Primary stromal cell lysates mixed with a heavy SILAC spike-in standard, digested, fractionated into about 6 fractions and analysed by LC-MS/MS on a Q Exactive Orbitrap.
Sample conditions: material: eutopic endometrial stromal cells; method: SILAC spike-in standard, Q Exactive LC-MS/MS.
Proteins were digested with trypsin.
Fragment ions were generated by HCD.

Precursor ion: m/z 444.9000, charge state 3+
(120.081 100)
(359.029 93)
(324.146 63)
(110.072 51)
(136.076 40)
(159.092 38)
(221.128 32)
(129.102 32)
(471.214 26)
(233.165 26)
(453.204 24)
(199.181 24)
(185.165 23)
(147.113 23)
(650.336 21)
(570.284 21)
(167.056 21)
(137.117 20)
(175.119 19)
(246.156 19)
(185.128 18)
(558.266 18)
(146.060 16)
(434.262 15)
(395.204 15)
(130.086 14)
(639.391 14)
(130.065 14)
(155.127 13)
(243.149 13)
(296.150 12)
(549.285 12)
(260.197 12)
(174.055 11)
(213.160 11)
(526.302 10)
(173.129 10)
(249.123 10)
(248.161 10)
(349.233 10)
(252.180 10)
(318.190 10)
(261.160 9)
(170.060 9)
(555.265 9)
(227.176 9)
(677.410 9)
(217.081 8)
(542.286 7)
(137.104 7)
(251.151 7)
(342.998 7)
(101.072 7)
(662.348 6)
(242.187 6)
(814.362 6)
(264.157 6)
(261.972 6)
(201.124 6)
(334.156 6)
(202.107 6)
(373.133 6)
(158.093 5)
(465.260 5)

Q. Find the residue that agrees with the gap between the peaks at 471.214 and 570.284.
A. Between the peaks lies a gap of 99.070, matching valine (V), for which the residue mass is 99.068.

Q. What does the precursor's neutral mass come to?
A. Evaluating 3 × (m/z − 1.00728) gives 1331.678 Da.

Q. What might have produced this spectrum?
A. HWFVLTDSSLK
Estimated probability: 0.99

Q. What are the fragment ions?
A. 110.07 -> immonium H, 120.08 -> immonium F, 129.10 -> y1-18, 130.09 -> y1-17, 147.11 -> y1, 159.09 -> immonium W, 242.19 -> y2-18, 260.20 -> y2, 296.15 -> a2, 324.15 -> b2, 434.26 -> y4, 453.20 -> b3-18, 471.21 -> b3, 542.29 -> a4, 549.29 -> y5, 570.28 -> b4, 650.34 -> y6

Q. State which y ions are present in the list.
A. y1, y2, y4, y5 and y6.

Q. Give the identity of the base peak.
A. Ion: immonium F. m/z: 120.081. Corresponds to the immonium ion of phenylalanine.

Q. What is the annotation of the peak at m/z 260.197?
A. Ion y2 is the peak at m/z 260.197: the last 2 residues (LK), charge 1+.